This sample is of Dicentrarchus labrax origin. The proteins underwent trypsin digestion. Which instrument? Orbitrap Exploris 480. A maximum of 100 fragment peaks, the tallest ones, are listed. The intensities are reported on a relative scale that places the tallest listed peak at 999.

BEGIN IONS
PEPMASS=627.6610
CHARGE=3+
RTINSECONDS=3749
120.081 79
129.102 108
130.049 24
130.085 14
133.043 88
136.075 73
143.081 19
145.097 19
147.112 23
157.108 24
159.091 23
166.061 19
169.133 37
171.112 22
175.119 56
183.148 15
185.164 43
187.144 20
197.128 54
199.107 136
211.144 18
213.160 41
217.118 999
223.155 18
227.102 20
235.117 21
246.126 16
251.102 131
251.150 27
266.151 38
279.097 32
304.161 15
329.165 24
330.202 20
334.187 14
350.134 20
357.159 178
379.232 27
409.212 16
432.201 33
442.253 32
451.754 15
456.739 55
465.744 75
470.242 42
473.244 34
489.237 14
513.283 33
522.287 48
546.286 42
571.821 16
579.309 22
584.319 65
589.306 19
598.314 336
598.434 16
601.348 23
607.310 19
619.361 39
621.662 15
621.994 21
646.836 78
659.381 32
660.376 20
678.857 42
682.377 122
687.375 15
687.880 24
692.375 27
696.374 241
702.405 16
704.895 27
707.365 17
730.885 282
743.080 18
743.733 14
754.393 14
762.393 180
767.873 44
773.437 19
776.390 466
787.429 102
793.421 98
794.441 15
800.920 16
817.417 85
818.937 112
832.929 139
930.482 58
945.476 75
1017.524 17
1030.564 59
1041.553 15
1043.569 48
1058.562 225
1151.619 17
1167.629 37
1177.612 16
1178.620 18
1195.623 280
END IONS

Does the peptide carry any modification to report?
Yes; carbamidomethylation on C13.

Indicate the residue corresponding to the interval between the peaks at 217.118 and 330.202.
The gap equals 113.084 and corresponds to leucine or isoleucine (L/I), which has a residue mass of 113.084.

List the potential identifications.
RPVTFTDQIHPVC[Carbamidomethyl]LPT - 99%

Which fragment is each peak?
immonium F 120.08
immonium C(cam) 133.04
internal PV-CO 169.13
internal LP-CO 183.15
internal PV 197.13
y2-H2O 199.11
internal LP 211.14
y2 217.12
internal IH-CO 223.16
internal HP 235.12
internal IH 251.15
y3 330.20
internal HPV 334.19
internal PVC[Carbamidomethyl] 357.16
b7^2 409.21
internal PVC[Carbamidomethyl]L 470.24
b8^2 473.24
b5-NH3 584.32
y5 589.31
b10^2 598.31
b5 601.35
p-H2O^3 621.66
p-NH3^3 621.99
b11^2 646.84
b12-H2O^2 687.38
b12-H2O^2 iso1 687.88
b12^2 696.37
b13-NH3^2 767.87
b13^2 776.39
b7 817.42
b14^2 832.93
b8 945.48
a9 1030.56
b9 1058.56
a10 1167.63
b10-H2O 1177.61
b10-H2O iso1 1178.62
b10 1195.62